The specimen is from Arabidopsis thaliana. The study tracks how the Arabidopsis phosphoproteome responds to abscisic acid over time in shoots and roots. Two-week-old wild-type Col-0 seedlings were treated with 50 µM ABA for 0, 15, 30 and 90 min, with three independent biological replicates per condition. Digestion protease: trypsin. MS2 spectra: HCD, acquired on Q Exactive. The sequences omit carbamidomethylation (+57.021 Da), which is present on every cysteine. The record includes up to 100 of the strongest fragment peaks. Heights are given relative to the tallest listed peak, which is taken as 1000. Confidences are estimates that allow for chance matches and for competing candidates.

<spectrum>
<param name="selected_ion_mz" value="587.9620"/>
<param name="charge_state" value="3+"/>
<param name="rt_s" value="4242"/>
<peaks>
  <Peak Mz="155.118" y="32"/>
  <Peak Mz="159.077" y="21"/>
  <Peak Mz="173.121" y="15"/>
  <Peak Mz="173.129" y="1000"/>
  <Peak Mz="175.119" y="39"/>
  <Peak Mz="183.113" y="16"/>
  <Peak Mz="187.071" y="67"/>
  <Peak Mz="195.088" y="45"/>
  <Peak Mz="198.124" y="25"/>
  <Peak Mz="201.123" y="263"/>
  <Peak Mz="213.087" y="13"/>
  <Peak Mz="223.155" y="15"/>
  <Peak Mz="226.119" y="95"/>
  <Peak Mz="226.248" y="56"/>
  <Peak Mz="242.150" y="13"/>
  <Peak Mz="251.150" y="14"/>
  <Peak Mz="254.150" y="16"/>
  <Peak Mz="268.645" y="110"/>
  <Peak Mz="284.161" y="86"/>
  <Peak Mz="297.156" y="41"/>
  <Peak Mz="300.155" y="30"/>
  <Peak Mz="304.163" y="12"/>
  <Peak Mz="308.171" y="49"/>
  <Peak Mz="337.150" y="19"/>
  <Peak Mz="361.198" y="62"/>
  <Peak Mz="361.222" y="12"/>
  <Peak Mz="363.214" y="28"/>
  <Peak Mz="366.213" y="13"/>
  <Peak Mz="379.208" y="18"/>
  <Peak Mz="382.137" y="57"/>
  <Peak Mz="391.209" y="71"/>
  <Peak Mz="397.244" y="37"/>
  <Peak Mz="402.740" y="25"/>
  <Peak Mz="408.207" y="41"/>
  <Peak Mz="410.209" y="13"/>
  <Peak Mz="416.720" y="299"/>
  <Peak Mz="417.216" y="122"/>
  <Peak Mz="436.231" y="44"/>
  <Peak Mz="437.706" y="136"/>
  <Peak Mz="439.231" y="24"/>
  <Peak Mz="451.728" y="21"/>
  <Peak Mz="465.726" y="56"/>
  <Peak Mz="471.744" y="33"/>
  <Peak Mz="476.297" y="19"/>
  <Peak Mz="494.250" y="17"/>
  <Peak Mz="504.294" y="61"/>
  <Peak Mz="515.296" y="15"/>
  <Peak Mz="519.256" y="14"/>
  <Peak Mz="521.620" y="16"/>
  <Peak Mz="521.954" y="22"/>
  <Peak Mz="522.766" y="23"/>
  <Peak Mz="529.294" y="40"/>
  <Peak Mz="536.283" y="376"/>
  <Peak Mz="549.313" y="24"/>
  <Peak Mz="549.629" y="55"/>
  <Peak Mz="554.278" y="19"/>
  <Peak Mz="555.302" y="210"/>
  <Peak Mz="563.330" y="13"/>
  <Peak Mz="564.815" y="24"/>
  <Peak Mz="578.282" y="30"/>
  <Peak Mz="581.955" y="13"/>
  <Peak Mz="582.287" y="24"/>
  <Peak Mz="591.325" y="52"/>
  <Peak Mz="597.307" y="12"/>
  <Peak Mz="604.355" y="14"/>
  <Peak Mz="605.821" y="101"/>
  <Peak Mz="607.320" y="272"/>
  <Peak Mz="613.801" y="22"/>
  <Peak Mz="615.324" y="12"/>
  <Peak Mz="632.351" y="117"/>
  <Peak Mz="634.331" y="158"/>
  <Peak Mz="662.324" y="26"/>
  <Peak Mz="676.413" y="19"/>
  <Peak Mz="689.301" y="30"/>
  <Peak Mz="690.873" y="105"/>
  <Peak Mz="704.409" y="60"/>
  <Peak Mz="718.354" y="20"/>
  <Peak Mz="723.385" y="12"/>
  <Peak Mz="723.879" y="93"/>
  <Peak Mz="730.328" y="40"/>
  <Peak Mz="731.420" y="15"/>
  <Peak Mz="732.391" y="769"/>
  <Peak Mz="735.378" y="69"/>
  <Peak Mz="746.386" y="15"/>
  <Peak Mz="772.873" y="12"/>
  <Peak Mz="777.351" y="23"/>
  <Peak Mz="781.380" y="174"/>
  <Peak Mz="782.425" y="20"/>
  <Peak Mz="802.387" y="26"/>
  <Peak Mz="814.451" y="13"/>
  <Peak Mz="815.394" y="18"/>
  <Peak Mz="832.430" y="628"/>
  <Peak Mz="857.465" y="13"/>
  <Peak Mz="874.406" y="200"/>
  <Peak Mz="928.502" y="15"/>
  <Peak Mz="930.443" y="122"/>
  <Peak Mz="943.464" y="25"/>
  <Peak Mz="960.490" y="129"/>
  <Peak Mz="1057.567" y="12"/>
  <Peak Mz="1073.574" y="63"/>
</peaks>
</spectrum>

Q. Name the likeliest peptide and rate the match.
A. TVT(+79.97)LGHIQPQAPTYR
How sure: 99%

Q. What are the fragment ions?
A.
a2+: 173.129
y13-H3PO4++: 732.391
y7+: 832.430
y4+: 536.283
y7++: 416.720
y5+: 607.320
b2+: 201.123
prec-H3PO4+++: 555.302
y13++: 781.380
y11++: 634.331
y8+: 960.490
b8+: 930.443
y4++: 268.645
y12++: 690.873
y10++: 605.821
internal-QP: 226.119
b3-H3PO4+: 284.161
y6+: 735.378
y9+: 1073.574
b7-H3PO4+: 704.409
b3+: 382.137
b8++: 465.726
b6-H3PO4+: 591.325
internal-LGH: 308.171
internal-GH: 195.088
internal-GHIQ: 436.231
internal-PQA: 297.156
y7-NH3++: 408.207
b10-H3PO4++: 529.294
y1+: 175.119
b4-H3PO4+: 397.244
y8-H2O++: 471.744
b10++: 578.282
b6+: 689.301
b7+: 802.387
b12++: 662.324
internal-QP-CO: 198.124
y8-NH3+: 943.464
y3+: 439.231
b11-H3PO4++: 564.815
prec-NH3+++: 582.287
b11++: 613.801
y6-NH3+: 718.354
y14+++: 554.278
internal-HIQ: 379.208
b2-H2O+: 183.113
internal-HI-CO: 223.155
y4-NH3+: 519.256
internal-HI: 251.150
internal-IQ: 242.150
prec-H2O+++: 581.955
y10-NH3++: 597.307
y5++: 304.163
y13-NH3++: 772.873